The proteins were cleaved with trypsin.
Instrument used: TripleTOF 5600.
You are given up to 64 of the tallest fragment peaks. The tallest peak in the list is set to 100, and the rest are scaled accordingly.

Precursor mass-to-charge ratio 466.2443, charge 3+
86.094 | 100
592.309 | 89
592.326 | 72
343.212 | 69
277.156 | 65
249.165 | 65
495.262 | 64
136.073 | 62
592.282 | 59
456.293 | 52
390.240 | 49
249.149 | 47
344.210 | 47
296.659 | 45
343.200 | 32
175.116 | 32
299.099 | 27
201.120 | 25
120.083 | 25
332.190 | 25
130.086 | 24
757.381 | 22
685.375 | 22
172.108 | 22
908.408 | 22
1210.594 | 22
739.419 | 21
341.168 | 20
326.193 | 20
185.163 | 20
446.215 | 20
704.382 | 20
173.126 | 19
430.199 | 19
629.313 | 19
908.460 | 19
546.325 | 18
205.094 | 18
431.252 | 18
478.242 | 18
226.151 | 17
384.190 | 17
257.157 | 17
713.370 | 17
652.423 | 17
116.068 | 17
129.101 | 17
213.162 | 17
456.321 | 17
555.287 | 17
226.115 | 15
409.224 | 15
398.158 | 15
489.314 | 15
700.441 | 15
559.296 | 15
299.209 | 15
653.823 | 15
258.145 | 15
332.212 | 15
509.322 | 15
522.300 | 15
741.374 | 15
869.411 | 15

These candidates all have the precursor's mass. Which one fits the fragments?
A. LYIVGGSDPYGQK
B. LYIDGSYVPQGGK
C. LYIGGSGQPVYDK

The answer is A.

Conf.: 0.99
Fragment annotation: 86.094 [Imm-L/I], 129.101 [y1-18], 130.086 [y1-17], 136.073 [Imm-Y], 258.145 [y2-17], 277.156 [b2], 296.659 [y5^2+], 332.190 [y3], 390.240 [b3], 489.314 [b4], 495.262 [y4], 546.325 [b5], 592.309 [y5], 908.408 [y9]